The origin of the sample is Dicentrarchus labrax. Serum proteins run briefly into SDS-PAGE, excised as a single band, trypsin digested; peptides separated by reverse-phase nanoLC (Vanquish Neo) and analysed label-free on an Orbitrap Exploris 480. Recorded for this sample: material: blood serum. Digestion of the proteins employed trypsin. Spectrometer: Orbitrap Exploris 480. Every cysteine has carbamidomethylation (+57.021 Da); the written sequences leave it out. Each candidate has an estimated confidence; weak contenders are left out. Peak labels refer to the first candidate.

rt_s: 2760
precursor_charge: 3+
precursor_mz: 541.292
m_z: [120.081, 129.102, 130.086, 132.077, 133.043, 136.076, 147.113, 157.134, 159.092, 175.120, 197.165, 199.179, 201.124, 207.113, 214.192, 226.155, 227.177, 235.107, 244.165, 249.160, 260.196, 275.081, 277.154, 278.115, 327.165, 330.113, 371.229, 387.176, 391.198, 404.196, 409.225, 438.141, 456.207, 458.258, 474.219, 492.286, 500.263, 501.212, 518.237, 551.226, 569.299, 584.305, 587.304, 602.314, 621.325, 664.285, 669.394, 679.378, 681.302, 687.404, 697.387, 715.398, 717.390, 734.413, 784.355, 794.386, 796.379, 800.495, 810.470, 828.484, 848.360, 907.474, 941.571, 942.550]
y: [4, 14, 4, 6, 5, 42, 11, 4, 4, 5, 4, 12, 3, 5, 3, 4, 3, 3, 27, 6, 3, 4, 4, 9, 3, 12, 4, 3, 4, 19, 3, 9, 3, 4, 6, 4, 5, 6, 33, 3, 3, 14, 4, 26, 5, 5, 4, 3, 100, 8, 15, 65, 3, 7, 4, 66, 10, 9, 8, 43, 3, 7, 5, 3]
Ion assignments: y1-H2O = 129.102; y1-NH3 = 130.086; immonium C(cam) = 133.043; immonium Y = 136.076; y1 = 147.113; int. LL-CO = 199.179; int. SL = 201.124; a2 = 214.192; y2-H2O = 226.155; int. LL = 227.177; y2 = 244.165; int. IY-CO = 249.160; int. NC = 275.081; int. IY = 277.154; int. YN = 278.115; b3 = 371.229; int. IYN = 391.198; y3 = 404.196; int. YNC = 438.141; b4 = 458.258; y4-NH3 = 501.212; y4 = 518.237; int. IYNC = 551.226; b6-H2O = 584.305; b6 = 602.314; y5 = 681.302; a7 = 687.404; b7-H2O = 697.387; b7 = 715.398; y6 = 794.386; b8-H2O = 810.470; b8 = 828.484; y7 = 907.474; b9 = 941.571
First choice: KLESGSLLIYNCPK
Match confidence: 0.99
Not ruled out: none close
Mods: only the fixed ones; Formula: C72H120N18O22S; Theoretical neutral mass: 1620.8545 Da; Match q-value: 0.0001; Taxon: Dicentrarchus labrax; Neutral mass: 1620.854 Da; Residues whose order the peaks leave open: K1-E3, G5-S6